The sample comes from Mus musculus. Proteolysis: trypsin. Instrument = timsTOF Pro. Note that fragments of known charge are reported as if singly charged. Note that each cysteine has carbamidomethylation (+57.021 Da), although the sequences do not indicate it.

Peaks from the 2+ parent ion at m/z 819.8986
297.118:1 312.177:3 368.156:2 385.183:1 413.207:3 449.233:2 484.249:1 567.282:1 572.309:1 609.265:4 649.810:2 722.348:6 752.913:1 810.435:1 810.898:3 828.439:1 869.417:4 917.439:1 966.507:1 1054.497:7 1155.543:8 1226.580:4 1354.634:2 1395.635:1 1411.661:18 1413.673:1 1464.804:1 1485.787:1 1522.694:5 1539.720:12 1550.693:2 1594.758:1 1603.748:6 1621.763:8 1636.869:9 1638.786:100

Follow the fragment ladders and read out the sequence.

Neutral mass 1637.783 Da (precursor m/z 819.8986, 2+).

Stepping through the y ions from the C-terminus, beginning from water plus a proton (19.018):
y2 312.177: +293.159 = a gap that fits H + R (order open)
y3 449.233: +137.056 = H
y4 609.265: +160.032 = C(+57.02)
y5 722.348: +113.083 = L/I
y6 869.417: +147.069 = F
y8 1054.497: +185.080 = a gap that fits A + N, or G + Q (order open)
y9 1155.543: +101.046 = T
y10 1226.580: +71.037 = A
y 1354.634: +128.054 = a gap that fits Q, or A + G (order open)
y 1411.661: +57.027 = G
y 1539.720: +128.059 = Q
From the final y ion to the whole peptide (MH+): 99.07 = V

b series, reading in from the N-terminus, initial value a proton (1.007):
b 484.249: +483.242 = an unassigned stretch
b 917.439: +433.190 = an unassigned stretch

So far the sequence reads VQG{128.054}AT{185.080}FLCH{293.159}, with masses in place of the unread parts. Read L as L or I.

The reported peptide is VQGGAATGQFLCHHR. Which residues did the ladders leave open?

- GA: calculated 128.059, observed 128.054
- GQ: calculated 185.080, observed 185.080
- HR: calculated 293.160, observed 293.159
Peptide mass: 1637.784 Da (calculated).

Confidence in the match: 0.99
Ions assigned:
- 312.177: y2+
- 449.233: y3+
- 484.249: b6+
- 567.282: b7-H2O+
- 609.265: y4+
- 722.348: y5+
- 810.898: prec-H2O++
- 869.417: y6+
- 917.439: b10+
- 1054.497: y8+
- 1155.543: y9+
- 1226.580: y10+
- 1354.634: y12+
- 1411.661: y13+
- 1522.694: y14-NH3+
- 1539.720: y14+
- 1638.786: prec+